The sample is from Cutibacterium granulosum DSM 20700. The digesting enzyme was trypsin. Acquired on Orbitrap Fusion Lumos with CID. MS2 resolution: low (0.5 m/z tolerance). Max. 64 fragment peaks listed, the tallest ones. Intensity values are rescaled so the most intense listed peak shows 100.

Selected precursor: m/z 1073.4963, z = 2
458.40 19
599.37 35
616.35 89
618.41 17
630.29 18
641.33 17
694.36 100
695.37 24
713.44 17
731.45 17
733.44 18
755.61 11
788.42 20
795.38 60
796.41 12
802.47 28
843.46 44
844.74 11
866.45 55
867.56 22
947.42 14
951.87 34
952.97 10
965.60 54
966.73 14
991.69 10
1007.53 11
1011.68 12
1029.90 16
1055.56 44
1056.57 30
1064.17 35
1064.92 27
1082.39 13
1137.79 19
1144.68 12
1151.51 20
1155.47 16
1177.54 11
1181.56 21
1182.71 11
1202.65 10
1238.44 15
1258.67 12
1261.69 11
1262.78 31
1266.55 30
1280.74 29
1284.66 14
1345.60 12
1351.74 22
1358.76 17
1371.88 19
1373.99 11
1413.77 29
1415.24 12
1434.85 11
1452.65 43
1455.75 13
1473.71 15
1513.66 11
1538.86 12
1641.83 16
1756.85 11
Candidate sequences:
1) VQGGYLDFDSVVATPDM(+15.99)MGK, low, 50%
2) VQGGYLDFDSVVATPDMM(+15.99)GK, low, 45%
Same sequence; the site is what is uncertain.
From protein: Large ribosomal subunit protein uL1 (rplA, U1GDZ8) | Protein's organism: Cutibacterium granulosum
Interpreted peaks for the first candidate:
- 694.36: y6
- 795.38: y7
- 866.45: y8
- 965.60: y9
- 1151.51: y11
- 1266.55: y12
- 1413.77: y13
- 1641.83: y15
- 618.41: b6
- 733.44: b7
- 1082.39: b10
- 1181.56: b11
- 1280.74: b12
- 1351.74: b13
- 1452.65: b14
- 947.42: y9-H2O
- 1262.78: b12-H2O
- 1434.85: b14-H2O
- 695.37: y6 M+1
- 796.41: y7 M+1
- 867.56: y8 M+1
- 966.73: y9 M+1
- 1182.71: b11 M+1